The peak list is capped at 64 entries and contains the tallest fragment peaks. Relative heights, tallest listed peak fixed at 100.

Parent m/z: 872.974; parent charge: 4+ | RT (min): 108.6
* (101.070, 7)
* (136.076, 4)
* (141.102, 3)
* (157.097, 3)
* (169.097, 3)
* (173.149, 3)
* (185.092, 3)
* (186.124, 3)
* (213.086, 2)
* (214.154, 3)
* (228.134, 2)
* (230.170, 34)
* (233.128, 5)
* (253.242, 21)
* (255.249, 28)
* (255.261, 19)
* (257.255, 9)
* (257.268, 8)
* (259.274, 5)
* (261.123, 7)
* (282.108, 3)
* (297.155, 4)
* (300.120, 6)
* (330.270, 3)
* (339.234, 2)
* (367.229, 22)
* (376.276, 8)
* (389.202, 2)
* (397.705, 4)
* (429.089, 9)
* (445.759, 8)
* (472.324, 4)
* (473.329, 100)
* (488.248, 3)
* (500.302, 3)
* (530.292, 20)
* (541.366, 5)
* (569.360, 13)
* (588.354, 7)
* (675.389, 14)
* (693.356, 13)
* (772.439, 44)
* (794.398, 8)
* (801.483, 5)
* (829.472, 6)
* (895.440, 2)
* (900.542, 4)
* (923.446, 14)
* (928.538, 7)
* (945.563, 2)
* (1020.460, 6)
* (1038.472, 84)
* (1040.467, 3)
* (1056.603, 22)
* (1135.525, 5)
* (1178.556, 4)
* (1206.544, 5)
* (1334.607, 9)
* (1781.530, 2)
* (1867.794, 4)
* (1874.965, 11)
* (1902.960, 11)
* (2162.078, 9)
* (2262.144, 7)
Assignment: [TMT6plex]-HYYTEDPAQPNK[TMT6plex]PYVQIITPSDPK[TMT6plex] - 99%
Calculated mass: 3487.8596 Da
Cleavages seen: 14 of 23
From protein: Kynureninase (KYNU, A0A3Q2EKS6)
Residues: 374-397
Organism: Cyprinodon variegatus
Observed mass: 3487.867 Da
Order not fixed by the main ion series: A8-K12, P13-V15, Q16-T19
Interpreted peaks:
* (101.070, 7) <imm(Q)>
* (136.076, 4) <imm(Y)>
* (141.102, 3) <int PA-CO>
* (157.097, 3) <int PS-CO>
* (169.097, 3) <int PA>
* (173.149, 3) <?>
* (185.092, 3) <int PS>
* (186.124, 3) <?>
* (213.086, 2) <int DP>
* (214.154, 3) <?>
* (228.134, 2) <int VQ>
* (230.170, 34) <tag ion>
* (233.128, 5) <int PY-CO>
* (253.242, 21) <?>
* (255.249, 28) <?>
* (255.261, 19) <?>
* (257.255, 9) <?>
* (257.268, 8) <?>
* (259.274, 5) <?>
* (261.123, 7) <int PY>
* (282.108, 3) <int PSD-H2O>
* (297.155, 4) <int PAQ>
* (300.120, 6) <int PSD>
* (330.270, 3) <?>
* (339.234, 2) <a1>
* (367.229, 22) <b1>
* (376.276, 8) <y1>
* (389.202, 2) <?>
* (397.705, 4) <b4 2+>
* (429.089, 9) <?>
* (445.759, 8) <?>
* (472.324, 4) <?>
* (473.329, 100) <y2>
* (488.248, 3) <int PYVQ>
* (500.302, 3) <?>
* (530.292, 20) <b2>
* (541.366, 5) <?>
* (569.360, 13) <int PNK[TMT6plex]>
* (588.354, 7) <y3>
* (675.389, 14) <y4>
* (693.356, 13) <b3>
* (772.439, 44) <y5>
* (794.398, 8) <b4>
* (801.483, 5) <?>
* (829.472, 6) <int PNK[TMT6plex]PY>
* (895.440, 2) <?>
* (900.542, 4) <?>
* (923.446, 14) <b5>
* (928.538, 7) <?>
* (945.563, 2) <?>
* (1020.460, 6) <b6-H2O>
* (1038.472, 84) <b6>
* (1040.467, 3) <?>
* (1056.603, 22) <?>
* (1135.525, 5) <b7>
* (1178.556, 4) <?>
* (1206.544, 5) <?>
* (1334.607, 9) <?>
* (1781.530, 2) <?>
* (1867.794, 4) <?>
* (1874.965, 11) <?>
* (1902.960, 11) <b12>
* (2162.078, 9) <?>
* (2262.144, 7) <b15>

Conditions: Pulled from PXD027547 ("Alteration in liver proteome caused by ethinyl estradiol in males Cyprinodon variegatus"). Source organism: Cyprinodon variegatus. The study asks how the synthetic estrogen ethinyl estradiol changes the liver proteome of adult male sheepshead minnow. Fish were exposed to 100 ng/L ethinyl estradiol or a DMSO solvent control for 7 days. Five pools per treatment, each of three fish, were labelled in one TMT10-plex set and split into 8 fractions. Sample conditions: run type: fraction series; material: liver; sex: male; TMT mix: 5 ethinyl estradiol 100 ng/L pools and 5 solvent control (DMSO) pools; time: 7 days exposure. Digestion of the proteins employed trypsin. Mass spectrometer used: LTQ Orbitrap Elite.